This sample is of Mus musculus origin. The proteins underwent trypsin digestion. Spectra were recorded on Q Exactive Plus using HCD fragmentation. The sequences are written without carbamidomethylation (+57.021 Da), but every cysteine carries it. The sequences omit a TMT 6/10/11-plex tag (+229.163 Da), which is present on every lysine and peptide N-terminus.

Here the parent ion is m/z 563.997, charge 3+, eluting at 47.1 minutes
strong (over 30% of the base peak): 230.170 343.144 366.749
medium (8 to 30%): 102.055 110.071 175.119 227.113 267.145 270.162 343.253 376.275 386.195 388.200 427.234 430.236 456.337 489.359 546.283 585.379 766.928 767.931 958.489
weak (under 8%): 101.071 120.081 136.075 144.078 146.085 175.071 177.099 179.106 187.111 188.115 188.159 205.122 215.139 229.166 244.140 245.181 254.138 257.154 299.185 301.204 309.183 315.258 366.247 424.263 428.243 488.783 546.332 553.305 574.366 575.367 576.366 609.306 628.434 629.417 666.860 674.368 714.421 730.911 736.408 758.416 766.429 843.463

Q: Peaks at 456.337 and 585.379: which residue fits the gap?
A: Spacing 129.042 -> glutamate (E), residue mass 129.043.

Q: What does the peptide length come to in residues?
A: Residues: 10.

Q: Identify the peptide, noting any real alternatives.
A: LLEEEDSRLK
Assignment confidence: 99%

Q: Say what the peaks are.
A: y1 376.275; y2 489.359; y2(2+) 245.181; y4(2+) 366.749; y5(2+) 424.263; y6(2+) 488.783; y7(2+) 553.305; y9(2+) 674.368; b1 343.253; b2 456.337; b3 585.379; b4 714.421; b5 843.463; b6 958.489; y3-NH3 628.434; y8-NH3(2+) 609.306; a1 315.258; int SR 244.140; E immonium 102.055; cleaved tag 230.170

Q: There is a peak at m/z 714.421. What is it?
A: That peak, m/z 714.421, is b4: the first 4 residues (LLEE), charge 1+.

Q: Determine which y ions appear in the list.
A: y1, y2, y4, y5, y6, y7 and y9.

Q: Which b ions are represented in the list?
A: b1, b2, b3, b4, b5 and b6.